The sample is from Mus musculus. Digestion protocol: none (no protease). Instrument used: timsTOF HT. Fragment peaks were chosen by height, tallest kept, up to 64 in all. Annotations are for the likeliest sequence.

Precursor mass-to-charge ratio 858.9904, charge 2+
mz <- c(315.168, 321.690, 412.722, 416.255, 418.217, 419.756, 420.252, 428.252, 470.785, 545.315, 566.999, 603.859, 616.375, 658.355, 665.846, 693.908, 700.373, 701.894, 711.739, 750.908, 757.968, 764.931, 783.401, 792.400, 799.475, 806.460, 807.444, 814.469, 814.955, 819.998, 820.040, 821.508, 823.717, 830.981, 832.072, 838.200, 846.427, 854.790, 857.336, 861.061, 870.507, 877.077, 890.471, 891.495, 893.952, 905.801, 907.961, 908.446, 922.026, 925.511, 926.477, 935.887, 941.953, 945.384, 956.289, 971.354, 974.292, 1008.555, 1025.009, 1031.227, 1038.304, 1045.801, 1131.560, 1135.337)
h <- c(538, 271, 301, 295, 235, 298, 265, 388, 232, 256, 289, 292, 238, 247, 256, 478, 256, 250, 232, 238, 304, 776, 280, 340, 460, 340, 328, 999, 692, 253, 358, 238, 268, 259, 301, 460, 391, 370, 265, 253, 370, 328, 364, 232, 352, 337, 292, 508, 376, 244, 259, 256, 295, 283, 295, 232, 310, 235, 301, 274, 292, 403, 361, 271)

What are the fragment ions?
  416.255 y_4
  658.355 y_6 +NQ
  315.168 b_3 +SQV
  428.252 b_4 +I
  799.475 b_7 +KDK
  764.931 b_13²⁺
  814.469 b_14²⁺ +V
  806.460 y_14-H2O²⁺

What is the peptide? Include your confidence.
SQVIKDKLFNQINVA 0.95

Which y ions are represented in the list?
y4 and y6.

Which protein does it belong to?
COP9 signalosome complex subunit 5 (Cops5, O35864), residues 320 to 334.